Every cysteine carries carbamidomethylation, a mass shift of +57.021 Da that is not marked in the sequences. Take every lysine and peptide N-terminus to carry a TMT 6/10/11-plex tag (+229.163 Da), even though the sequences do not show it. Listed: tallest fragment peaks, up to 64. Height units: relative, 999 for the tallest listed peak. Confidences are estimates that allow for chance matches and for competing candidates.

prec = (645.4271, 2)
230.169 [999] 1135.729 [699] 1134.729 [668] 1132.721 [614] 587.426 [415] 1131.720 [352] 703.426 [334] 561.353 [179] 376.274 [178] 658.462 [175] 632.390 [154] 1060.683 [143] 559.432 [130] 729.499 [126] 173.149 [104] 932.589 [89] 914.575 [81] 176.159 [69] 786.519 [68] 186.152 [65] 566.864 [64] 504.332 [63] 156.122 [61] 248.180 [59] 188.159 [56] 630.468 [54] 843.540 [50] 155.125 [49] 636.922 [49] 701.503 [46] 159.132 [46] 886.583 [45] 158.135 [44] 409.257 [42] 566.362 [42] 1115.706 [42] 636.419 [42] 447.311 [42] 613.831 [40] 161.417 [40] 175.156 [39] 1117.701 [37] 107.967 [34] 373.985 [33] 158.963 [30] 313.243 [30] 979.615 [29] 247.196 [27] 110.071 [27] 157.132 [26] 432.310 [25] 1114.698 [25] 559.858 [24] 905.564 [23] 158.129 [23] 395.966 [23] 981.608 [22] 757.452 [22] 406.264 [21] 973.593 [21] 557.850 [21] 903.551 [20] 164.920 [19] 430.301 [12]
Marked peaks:
ion	m/z
y1 +K	376.274
y2 +A	447.311
y3 +G	504.332
y4 +G	561.353
y5 +A	632.390
y6 +A	703.426
b1 +K	587.426
b2 +A	658.462
b3 +A	729.499
b4 +G	786.519
b5 +G	843.540
b6 +A	914.575
a1	559.432
a2	630.468
a3	701.503
a6	886.583
p-18^2	636.419
cleaved tag	230.169
p-18^2 13C	636.922
Peptide: KAAGGAK [0.99]
Elemental formula: C49[13C]12H107N12[15N]3O14
Theoretical neutral mass: 1288.8436 Da
Error: -3.0 ppm
Intensity explained: 45%
Cleavages seen: 6 of 6
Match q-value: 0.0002
Organism: Mus musculus
Neutral mass: 1288.840 Da
Order taken from the database: none

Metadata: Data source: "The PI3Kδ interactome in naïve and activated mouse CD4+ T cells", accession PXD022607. Source species: Mus musculus. Recorded for this sample: material: CD4+ T cell blasts; extract: streptavidin affinity purification; mixed: p110δ-AviTag vs control pull-down, unstimulated vs TCR-stimulated. Cleaved with trypsin. Mass spectrometer: Q Exactive Plus. Fragmentation method: HCD.